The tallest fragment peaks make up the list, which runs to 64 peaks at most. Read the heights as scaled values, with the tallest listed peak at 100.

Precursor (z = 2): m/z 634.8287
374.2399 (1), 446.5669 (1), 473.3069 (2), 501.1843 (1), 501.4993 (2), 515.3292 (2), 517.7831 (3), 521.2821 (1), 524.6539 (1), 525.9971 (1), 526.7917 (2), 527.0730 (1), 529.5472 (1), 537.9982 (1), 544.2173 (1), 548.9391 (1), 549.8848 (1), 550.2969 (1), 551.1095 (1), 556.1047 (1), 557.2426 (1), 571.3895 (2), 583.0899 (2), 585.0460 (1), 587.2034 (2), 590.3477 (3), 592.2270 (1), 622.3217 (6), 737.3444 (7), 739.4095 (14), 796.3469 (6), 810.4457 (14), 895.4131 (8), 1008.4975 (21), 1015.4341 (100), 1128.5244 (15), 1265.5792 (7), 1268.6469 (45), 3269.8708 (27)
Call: SEELAHEVINK
Conf.: 99%
Calculated monoisotopic mass: 1267.6408 Da
Intensity explained: 38%
Cleavages seen: 6 of 10
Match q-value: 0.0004
Source protein: NADP-dependent deshydrogenase (CD630_00650, Q18CF0)
Residues: 39-49
Protein's organism: Clostridioides difficile
What each peak is:
374.2399 y3
473.3069 y4
517.7831 y9-H2O^2
526.7917 y9^2
739.4095 y6
796.3469 b7
810.4457 y7
895.4131 b8
1008.4975 b9
1268.6469 parent

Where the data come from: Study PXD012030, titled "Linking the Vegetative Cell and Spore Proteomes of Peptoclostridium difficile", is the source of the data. The sample originates from Clostridioides difficile 630. Sample conditions: strain: 630; method: 15N metabolic labelling; ZIC-HILIC fractionation; nanoLC FT-ICR MS/MS. Proteolysis: trypsin.